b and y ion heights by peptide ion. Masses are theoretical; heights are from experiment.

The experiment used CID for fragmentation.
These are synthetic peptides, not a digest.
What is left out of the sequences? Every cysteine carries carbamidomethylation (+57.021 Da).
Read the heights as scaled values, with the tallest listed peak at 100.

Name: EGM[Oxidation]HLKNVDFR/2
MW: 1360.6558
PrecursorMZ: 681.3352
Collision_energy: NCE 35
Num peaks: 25
292.628 1 b5++
322.187 100 y2
325.666 1 y5++
334.107 1 b3
437.214 2 y3
446.256 1 y7++
463.232 1 b8++
471.166 1 b4
514.785 4 y8++
536.283 2 y4
584.250 9 b5
588.303 3 y9++
594.279 1 b10++
616.814 10 y10++
650.326 33 y5
712.345 2 b6
778.421 13 y6
826.388 1 b7
891.505 5 y7
925.456 2 b8
1028.564 3 y8
1040.483 64 b9
1175.599 1 y9
1187.551 1 b10
1232.620 1 y10

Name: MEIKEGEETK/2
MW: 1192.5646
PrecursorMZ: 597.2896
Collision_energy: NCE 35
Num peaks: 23
248.160 27 y2
261.090 47 b2
316.160 1 b5++
346.659 1 y6++
374.174 15 b3
377.203 6 y3
409.192 1 b7++
410.706 6 y7++
467.248 100 y8++
502.269 5 b4
506.246 3 y4
524.237 1 b9++
531.769 12 y9++
563.267 34 y5
631.312 14 b5
688.333 2 b6
692.310 71 y6
817.376 13 b7
820.405 66 y7
933.489 68 y8
946.419 46 b8
1047.466 11 b9
1062.531 9 y9

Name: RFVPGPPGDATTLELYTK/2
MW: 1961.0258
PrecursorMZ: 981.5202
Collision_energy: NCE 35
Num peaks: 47
304.177 4 b2
403.245 36 b3
411.224 22 y3
462.240 1 b9++
497.759 1 b10++
500.298 2 b4
520.287 1 y9++
524.308 29 y4
548.283 2 b11++
557.319 11 b5
577.801 1 y10++
598.807 5 b12++
606.311 1 y11++
653.350 21 y5
654.372 12 b6
655.349 17 b13++
703.364 5 y13++
719.870 71 b14++
751.425 3 b7
766.435 9 y6
776.412 60 b15++
780.401 12 y15++
808.446 12 b8
829.935 2 y16++
857.944 40 b16++
867.482 12 y7
903.470 2 y17++
908.467 17 b17++
923.473 100 b9
968.530 5 y8
994.510 10 b10
1039.567 70 y9
1095.558 16 b11
1154.594 4 y10
1196.606 16 b12
1211.615 2 y11
1308.668 4 y12
1309.690 30 b13
1405.721 11 y13
1438.733 78 b14
1462.742 3 y14
1551.817 55 b15
1559.795 34 y15
1658.864 3 y16
1714.880 50 b16
1805.932 2 y17
1815.928 11 b17

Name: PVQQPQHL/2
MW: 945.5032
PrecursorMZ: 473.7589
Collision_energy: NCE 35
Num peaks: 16
197.128 36 b2
247.640 4 y4++
269.161 28 y2
325.187 45 b3
375.698 14 y6++
397.219 2 y3
408.212 91 b7++
425.233 10 y7++
453.246 60 b4
494.272 100 y4
550.298 2 b5
622.331 18 y5
678.357 22 b6
750.389 88 y6
815.416 4 b7
849.458 13 y7

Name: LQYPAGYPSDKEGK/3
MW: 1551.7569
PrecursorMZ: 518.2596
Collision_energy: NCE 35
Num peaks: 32
147.113 1 y1
167.092 1 y3++
204.134 7 y2
231.140 2 y4++
242.150 62 b2
288.653 1 y5++
332.169 1 y6++
333.177 1 y3
380.695 21 y7++
405.213 26 b3
461.272 2 y4
462.227 2 y8++
490.738 3 y9++
502.266 1 b4
526.256 2 y10++
573.303 1 b5
574.783 100 y11++
610.801 1 b11++
630.325 6 b6
663.331 4 y6
675.322 14 b12++
720.344 23 y13++
760.384 15 y7
793.388 6 b7
890.441 1 b8
923.447 1 y8
977.473 1 b9
980.468 2 y9
1051.505 1 y10
1092.500 1 b10
1148.558 1 y11
1220.595 1 b11

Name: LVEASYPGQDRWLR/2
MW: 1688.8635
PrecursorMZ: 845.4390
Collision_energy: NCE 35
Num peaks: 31
288.203 2 y2
342.202 4 b3
413.239 3 b4
465.749 1 y7++
474.282 28 y3
500.271 2 b5
514.275 19 y8++
595.807 14 y9++
630.383 66 y4
639.323 8 y10++
663.335 6 b6
674.841 100 y11++
701.841 1 b12++
739.363 14 y12++
745.410 2 y5
758.383 1 b13++
760.388 1 b7
788.897 5 y13++
817.409 3 b8
873.469 1 y6
930.490 1 y7
945.468 1 b9
1027.543 9 y8
1060.495 7 b10
1190.607 2 y9
1216.596 6 b11
1277.639 2 y10
1348.676 1 y11
1402.675 2 b12
1477.718 1 y12
1515.759 22 b13

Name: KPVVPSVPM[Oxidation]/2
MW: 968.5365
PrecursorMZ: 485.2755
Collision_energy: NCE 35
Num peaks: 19
166.053 6 y1
226.155 1 b2
261.176 1 b5++
263.106 85 y2
304.692 1 b6++
325.223 2 b3
354.226 1 b7++
362.174 1 y3
402.753 3 b8++
424.292 27 b4
449.206 1 y4
521.345 1 b5
546.259 25 y5
608.377 1 b6
645.328 2 y6
707.445 100 b7
744.396 1 y7
804.498 1 b8
841.449 1 y8